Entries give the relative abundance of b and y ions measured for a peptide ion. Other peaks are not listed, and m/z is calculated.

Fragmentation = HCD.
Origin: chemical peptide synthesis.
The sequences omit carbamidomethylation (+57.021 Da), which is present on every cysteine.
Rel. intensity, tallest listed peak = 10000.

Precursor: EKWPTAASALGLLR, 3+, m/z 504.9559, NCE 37
942.468 / 200 b(9);
871.536 / 200 y(9);
800.499 / 700 y(8);
729.462 / 2900 y(7);
713.362 / 400 b(6);
642.430 / 2000 y(6);
642.325 / 200 b(5);
571.393 / 5098 y(5);
458.309 / 10000 y(4);
444.224 / 500 b(3);
401.287 / 900 y(3);
288.203 / 700 y(2);
286.200 / 400 y(5)^2;
258.145 / 400 b(2);
175.119 / 2000 y(1)

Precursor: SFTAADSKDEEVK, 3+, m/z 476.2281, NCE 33
1091.521 / 600 y(10);
1020.484 / 4299 y(9);
949.447 / 3201 y(8);
834.420 / 3501 y(7);
747.388 / 1300 y(6);
670.322 / 600 y(12)^2;
619.293 / 4800 y(5);
596.788 / 10000 y(11)^2;
546.264 / 6899 y(10)^2;
510.746 / 7998 y(9)^2;
504.266 / 2400 y(4);
475.227 / 2800 y(8)^2;
417.714 / 8101 y(7)^2;
375.224 / 800 y(3);
374.198 / 700 y(6)^2;
336.155 / 800 b(3);
246.181 / 8301 y(2);
235.108 / 5801 b(2);
147.113 / 8398 y(1)

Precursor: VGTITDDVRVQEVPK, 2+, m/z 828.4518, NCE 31
1412.738 / 3999 b(13);
1398.759 / 300 y(12);
1313.670 / 2700 b(12);
1285.675 / 1700 y(11);
1184.627 / 1000 y(10);
1069.600 / 500 y(9);
1056.568 / 500 b(10);
957.500 / 400 b(9);
954.573 / 900 y(8);
855.505 / 300 y(7);
778.918 / 700 y(14)^2;
750.407 / 400 y(13)^2;
702.330 / 200 b(7);
699.883 / 400 y(12)^2;
657.338 / 1000 b(12)^2;
643.341 / 500 y(11)^2;
472.277 / 200 y(4);
371.229 / 300 b(4);
343.234 / 1300 y(3);
258.145 / 1200 b(3);
244.166 / 10000 y(2);
147.113 / 1000 y(1)

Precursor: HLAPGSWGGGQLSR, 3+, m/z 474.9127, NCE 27
860.437 / 400 y(8);
806.394 / 300 b(8);
749.373 / 700 b(7);
674.358 / 10000 y(7);
617.337 / 4399 y(6);
563.294 / 3999 b(6);
560.315 / 1600 y(5);
503.294 / 700 y(4);
476.262 / 1200 b(5);
430.722 / 400 y(8)^2;
403.701 / 300 b(8)^2;
375.235 / 1899 y(3);
375.190 / 200 b(7)^2;
337.683 / 600 y(7)^2;
322.187 / 2000 b(3);
309.172 / 200 y(6)^2;
280.661 / 200 y(5)^2;
262.151 / 1200 y(2);
252.150 / 400 y(4)^2;
251.150 / 1600 b(2);
175.119 / 400 y(1)

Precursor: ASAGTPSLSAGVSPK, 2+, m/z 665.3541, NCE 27
1171.632 / 200 y(13);
1100.595 / 800 y(12);
1043.573 / 400 y(11);
942.525 / 10000 y(10);
845.473 / 500 y(9);
758.441 / 300 y(8);
645.357 / 800 y(7);
586.320 / 200 y(13)^2;
558.325 / 300 y(6);
522.290 / 500 y(11)^2;
487.287 / 300 y(5);
471.766 / 2800 y(10)^2;
388.183 / 1700 b(5);
331.198 / 900 y(3);
287.135 / 400 b(4);
244.166 / 400 y(2);
230.114 / 500 b(3);
159.076 / 600 b(2)

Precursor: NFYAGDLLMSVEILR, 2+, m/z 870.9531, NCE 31
1479.788 / 4600 y(13);
1316.724 / 9199 y(12);
1245.687 / 10000 y(11);
1188.666 / 2300 y(10);
1073.639 / 3401 y(9);
960.555 / 6899 y(8);
894.436 / 400 b(8);
847.471 / 7300 y(7);
781.352 / 500 b(7);
740.397 / 300 y(13)^2;
716.430 / 4199 y(6);
668.267 / 600 b(6);
629.398 / 1000 y(5);
553.241 / 100 b(5);
530.330 / 1600 y(4);
496.219 / 800 b(4);
425.182 / 7798 b(3);
401.287 / 1000 y(3);
288.203 / 700 y(2);
262.119 / 5801 b(2);
175.119 / 1200 y(1)

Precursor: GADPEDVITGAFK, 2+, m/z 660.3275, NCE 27
1191.589 / 200 y(11);
1076.562 / 1200 y(10);
979.509 / 500 y(9);
850.467 / 900 y(8);
735.440 / 500 y(7);
684.284 / 300 b(7);
636.372 / 1200 y(6);
596.298 / 1600 y(11)^2;
585.215 / 100 b(6);
538.785 / 10000 y(10)^2;
523.287 / 900 y(5);
470.188 / 100 b(5);
422.240 / 400 y(4);
341.146 / 200 b(4);
294.181 / 400 y(2);
244.093 / 1100 b(3);
147.113 / 200 y(1);
129.066 / 800 b(2)

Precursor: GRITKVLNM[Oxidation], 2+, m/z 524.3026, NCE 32
882.552 / 3501 b(8);
834.475 / 600 y(7);
768.509 / 9399 b(7);
721.391 / 500 y(6);
655.425 / 7700 b(6);
620.344 / 400 y(5);
556.357 / 5498 b(5);
495.792 / 200 y(8)^2;
441.780 / 2100 b(8)^2;
428.262 / 2200 b(4);
393.180 / 2700 y(3);
384.758 / 3201 b(7)^2;
328.216 / 700 b(6)^2;
327.214 / 600 b(3);
280.096 / 10000 y(2);
278.682 / 100 b(5)^2;
214.130 / 1400 b(2);
166.053 / 9600 y(1)